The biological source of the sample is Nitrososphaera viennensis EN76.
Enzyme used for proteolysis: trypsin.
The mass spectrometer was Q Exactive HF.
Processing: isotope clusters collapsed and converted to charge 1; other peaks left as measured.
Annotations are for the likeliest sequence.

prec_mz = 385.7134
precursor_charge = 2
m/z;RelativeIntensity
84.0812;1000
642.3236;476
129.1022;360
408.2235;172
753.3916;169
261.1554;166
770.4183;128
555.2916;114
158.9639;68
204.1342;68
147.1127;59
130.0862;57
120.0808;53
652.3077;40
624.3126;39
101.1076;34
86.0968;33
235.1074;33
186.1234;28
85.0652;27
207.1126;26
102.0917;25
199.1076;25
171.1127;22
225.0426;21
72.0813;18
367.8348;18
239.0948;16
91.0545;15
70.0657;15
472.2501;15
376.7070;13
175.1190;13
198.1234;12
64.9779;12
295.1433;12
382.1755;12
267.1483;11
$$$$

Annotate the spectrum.
147.1127: y1, 204.1342: y2, 261.1554: y3, 408.2235: y4, 555.2916: y5, 642.3236: y6, 624.3126: b6, 129.1022: y1-H2O, 130.0862: y1-NH3, 186.1234: y2-H2O, 198.1234: b2-H2O, 199.1076: b2-NH3, 101.1076: a1, 376.7070: precursor-H2O^2, 770.4183: precursor, 382.1755: internal SFF, 84.0812: immonium K-NH3, 120.0808: immonium F

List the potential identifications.
KSFFGGK, very strong, 99%

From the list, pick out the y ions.
y1, y2, y3, y4, y5 and y6.

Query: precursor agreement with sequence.
0.0 ppm, based on a calculated m/z of 385.7134.

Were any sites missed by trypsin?
1 missed: after K1.